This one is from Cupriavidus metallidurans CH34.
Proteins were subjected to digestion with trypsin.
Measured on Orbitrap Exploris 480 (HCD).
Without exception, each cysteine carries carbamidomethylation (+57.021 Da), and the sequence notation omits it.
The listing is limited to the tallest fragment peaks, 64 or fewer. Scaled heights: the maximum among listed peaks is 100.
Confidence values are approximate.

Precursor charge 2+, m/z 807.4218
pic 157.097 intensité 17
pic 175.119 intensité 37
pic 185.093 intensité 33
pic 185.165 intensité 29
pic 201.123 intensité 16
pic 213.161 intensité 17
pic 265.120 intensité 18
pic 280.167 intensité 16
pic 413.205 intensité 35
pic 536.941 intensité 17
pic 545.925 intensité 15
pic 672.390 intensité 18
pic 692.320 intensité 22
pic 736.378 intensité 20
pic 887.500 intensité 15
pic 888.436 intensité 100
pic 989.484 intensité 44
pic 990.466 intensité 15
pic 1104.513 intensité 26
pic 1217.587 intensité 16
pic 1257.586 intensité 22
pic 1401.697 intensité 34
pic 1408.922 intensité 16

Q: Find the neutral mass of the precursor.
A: M = (m/z − 1.00728) × 2 = 1612.829 Da.

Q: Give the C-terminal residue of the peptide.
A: It is arginine (R).

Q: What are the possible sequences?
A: IVPSLDTPVCQASAR, 99%

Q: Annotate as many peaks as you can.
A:
157.097,internal-PS-CO
175.119,y1
185.093,internal-PS
185.165,a2
201.123,internal-SL
213.161,b2
413.205,internal-PSLD
692.320,y6
888.436,y8
989.484,y9
1104.513,y10
1217.587,y11
1401.697,y13

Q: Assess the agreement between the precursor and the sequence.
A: The calculated value is m/z 807.4194, and the resulting error is +2.9 ppm.

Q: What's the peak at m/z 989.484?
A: The m/z 989.484 peak is y9, meaning the last 9 residues (TPVCQASAR), charge 1+.

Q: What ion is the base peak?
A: The peak at m/z 888.436 belongs to y8, i.e. the last 8 residues (PVCQASAR), charge 1+.